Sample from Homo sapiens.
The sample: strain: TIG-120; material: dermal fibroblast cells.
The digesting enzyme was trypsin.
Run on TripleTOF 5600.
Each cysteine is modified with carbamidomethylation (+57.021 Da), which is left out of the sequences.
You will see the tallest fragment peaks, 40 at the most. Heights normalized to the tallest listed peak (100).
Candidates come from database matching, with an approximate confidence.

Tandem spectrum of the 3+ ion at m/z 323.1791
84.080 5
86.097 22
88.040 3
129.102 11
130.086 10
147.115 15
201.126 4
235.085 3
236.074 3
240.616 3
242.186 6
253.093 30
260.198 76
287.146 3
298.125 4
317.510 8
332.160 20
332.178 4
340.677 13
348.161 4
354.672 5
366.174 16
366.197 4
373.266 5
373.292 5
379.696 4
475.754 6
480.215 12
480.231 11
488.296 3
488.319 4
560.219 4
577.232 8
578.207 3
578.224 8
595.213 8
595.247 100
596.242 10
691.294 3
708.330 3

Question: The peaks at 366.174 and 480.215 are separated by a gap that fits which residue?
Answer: Difference 114.041, in line with asparagine (N) (residue mass 114.043).

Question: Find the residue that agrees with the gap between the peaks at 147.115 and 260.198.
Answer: Taking the difference yields 113.083, in agreement with leucine or isoleucine (L/I), residue mass 113.084.

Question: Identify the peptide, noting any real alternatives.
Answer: DHINDIIK
ID confidence: high

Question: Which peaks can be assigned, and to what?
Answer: b5 (595.25), y2 (260.20), b2 (253.09), L/I immonium (86.10), b3 (366.17), y1 (147.12), b4 (480.22), y1-18 (129.10), y1-17 (130.09), b5-18 (577.23), b5-17 (578.22), y2-18 (242.19), K-17 immonium (84.08), b6(2+) (354.67), b5(2+) (298.13), b3-18 (348.16), b2-18 (235.09), b4(2+) (240.62), a1 (88.04), b6-17 (691.29), b6 (708.33)

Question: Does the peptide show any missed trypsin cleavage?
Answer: Missed sites: 0.

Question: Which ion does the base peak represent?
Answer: The signal at m/z 595.247 is annotated b5: the first 5 residues (DHIND), charge 1+.

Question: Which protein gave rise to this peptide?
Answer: Ras GTPase-activating-like protein IQGAP1 (IQGAP1, P46940), residues 834 to 841.